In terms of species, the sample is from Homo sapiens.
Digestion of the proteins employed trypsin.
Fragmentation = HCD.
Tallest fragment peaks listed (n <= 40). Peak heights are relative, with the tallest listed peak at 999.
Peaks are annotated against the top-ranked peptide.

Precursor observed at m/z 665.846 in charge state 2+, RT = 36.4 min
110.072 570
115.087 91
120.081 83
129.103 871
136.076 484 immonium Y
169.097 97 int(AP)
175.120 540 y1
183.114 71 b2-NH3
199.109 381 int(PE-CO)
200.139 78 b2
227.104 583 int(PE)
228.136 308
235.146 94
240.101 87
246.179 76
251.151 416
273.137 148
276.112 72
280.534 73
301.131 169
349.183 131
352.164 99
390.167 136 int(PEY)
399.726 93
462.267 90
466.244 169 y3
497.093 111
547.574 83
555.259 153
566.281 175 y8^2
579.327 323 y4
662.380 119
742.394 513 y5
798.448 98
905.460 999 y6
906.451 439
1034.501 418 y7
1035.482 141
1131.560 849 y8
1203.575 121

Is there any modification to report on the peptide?
No reportable modification.

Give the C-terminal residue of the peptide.
Arginine (R)

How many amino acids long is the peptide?
The peptide has 10 residues.

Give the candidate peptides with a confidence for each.
KAPEYYLYQR, 99%

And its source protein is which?
Metal transporter CNNM2 (CNNM2, Q9H8M5), residues 670 to 679.

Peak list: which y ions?
y1, y3, y4, y5, y6, y7 and y8.

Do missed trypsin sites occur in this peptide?
Missed cleavages: 1; C-terminal to K1.